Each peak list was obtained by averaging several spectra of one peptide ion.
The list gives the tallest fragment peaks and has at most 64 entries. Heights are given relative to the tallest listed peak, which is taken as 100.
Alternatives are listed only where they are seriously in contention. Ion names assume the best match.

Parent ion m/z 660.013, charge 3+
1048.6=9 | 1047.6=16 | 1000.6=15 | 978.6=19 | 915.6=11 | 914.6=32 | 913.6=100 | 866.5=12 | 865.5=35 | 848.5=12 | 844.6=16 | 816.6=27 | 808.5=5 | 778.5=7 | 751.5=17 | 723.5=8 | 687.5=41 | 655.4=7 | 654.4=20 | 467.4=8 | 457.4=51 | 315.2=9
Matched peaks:
  457.4 y8++
  654.4 precursor-H2O+++
  687.5 y6
  723.5 a7
  751.5 b7
  816.6 y7
  848.5 b8-NH3
  865.5 b8
  866.5 b8 isotope
  913.6 y8
  914.6 y8 isotope
  978.6 b9
  1000.6 y9
  1047.6 b10-H2O
  1048.6 b10-H2O isotope
Sequence: SGINEHLNLSPEIANEIK
Posterior probability: 90%
Mods: none; Chemical formula: C85H140N24O30; Share of listed intensity explained: 87%; Backbone bonds with an ion: 6 of 17

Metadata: The sample was obtained from Zea mays. Fragmented by HCD. Fragment tolerance: 0.5 m/z.